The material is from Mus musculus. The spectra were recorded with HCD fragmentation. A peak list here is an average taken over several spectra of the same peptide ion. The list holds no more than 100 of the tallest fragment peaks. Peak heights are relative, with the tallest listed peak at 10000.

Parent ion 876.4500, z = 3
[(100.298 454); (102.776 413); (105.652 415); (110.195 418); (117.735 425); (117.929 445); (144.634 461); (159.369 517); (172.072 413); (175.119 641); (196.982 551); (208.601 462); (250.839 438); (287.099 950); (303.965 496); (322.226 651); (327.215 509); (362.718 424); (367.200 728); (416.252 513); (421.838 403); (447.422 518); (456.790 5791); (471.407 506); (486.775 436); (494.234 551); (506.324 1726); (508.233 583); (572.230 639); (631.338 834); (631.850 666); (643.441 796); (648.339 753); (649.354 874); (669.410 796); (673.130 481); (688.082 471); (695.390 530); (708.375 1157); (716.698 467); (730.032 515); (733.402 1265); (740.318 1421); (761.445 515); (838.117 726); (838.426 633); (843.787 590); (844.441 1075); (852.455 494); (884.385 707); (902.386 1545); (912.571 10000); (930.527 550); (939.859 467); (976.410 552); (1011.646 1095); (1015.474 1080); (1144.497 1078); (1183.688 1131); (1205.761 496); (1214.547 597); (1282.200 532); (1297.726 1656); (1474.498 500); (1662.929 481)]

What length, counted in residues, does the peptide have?
Residue count: 22.

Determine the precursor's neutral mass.
2626.328 Da = 3 × (m/z − 1.00728).

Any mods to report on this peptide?
Yes. Modification(s): an iTRAQ 4-plex tag on the N-terminus, phosphorylation on S1, oxidation on M3 and an iTRAQ 4-plex tag on K21.

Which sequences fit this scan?
[iTRAQ4plex]-S[Phospho]LM[Oxidation]SVSGIESVNGDVPATPVK[iTRAQ4plex]R
Conf.: almost certain

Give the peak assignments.
912.571 [y7], 456.790 [y7^2], 506.324 [y8^2], 1297.726 [y11], 902.386 [b7], 740.318 [b5-H2O], 733.402 [y13-H2O^2], 1183.688 [y10], 1011.646 [y8], 1015.474 [b8], 1144.497 [b9], 287.099 [NGD internal], 649.354 [y11^2], 643.441 [y4], 367.200 [PATP internal], 884.385 [b7-H2O], 322.226 [y4^2], 175.119 [y1], 572.230 [b3], 843.787 [parent-H3PO4^3], 508.233 [b3-CH4SO], 327.215 [b2-H3PO4], 172.072 [NG internal]